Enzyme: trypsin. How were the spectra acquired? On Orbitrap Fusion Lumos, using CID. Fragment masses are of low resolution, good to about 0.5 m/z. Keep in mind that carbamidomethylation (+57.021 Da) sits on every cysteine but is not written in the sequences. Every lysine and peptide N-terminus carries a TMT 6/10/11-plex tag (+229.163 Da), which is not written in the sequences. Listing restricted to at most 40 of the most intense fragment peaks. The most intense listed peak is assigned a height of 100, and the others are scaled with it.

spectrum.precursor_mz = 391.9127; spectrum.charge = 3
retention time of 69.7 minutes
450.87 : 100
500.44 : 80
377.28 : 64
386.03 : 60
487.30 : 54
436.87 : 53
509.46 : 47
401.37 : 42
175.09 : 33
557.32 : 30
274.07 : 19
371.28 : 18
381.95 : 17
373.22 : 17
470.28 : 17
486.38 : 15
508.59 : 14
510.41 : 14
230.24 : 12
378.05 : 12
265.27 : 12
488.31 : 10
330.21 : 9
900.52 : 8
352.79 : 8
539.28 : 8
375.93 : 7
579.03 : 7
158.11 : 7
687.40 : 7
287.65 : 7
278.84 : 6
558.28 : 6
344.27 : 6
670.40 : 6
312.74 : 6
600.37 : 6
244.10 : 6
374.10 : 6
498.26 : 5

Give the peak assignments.
y1 175.09 | y2 274.07 | y3 373.22 | y5 600.37 | b3++ 287.65 | b5++ 401.37 | b6 900.52 | b6++ 450.87 | b7++ 500.44 | y1-NH3 158.11 | b3-NH3 557.32 | b2-NH3 or y4-NH3 470.28 | y4 or b2 487.30 | prec-H2O+++ 386.03 | y3 isotope 374.10 | b3-NH3 isotope 558.28

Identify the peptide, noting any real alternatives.
1. RTSINVVR | 0.99

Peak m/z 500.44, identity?
The ion b7++ accounts for m/z 500.44: the first 7 residues (RTSINVV), charge 2+.